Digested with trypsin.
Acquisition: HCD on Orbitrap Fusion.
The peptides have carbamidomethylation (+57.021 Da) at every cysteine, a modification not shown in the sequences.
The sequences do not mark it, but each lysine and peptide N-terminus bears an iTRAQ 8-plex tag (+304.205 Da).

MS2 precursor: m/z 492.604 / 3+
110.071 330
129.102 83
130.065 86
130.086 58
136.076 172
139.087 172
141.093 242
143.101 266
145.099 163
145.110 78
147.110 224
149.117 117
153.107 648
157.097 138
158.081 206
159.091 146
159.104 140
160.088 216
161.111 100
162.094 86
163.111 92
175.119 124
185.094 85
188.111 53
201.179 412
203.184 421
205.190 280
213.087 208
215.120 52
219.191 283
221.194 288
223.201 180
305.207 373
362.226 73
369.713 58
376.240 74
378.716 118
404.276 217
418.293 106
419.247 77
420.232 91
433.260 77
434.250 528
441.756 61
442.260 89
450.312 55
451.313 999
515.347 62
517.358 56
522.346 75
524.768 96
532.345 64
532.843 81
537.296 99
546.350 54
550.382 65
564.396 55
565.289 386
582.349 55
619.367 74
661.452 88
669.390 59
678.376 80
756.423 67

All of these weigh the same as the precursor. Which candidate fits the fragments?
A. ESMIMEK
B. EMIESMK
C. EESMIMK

B

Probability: 0.98
Fragment matches:
* 305.207 = tag ion
* 434.250 = b1
* 451.313 = y1
* 537.296 = a2
* 565.289 = b2
* 582.349 = y2
* 669.390 = y3
* 678.376 = b3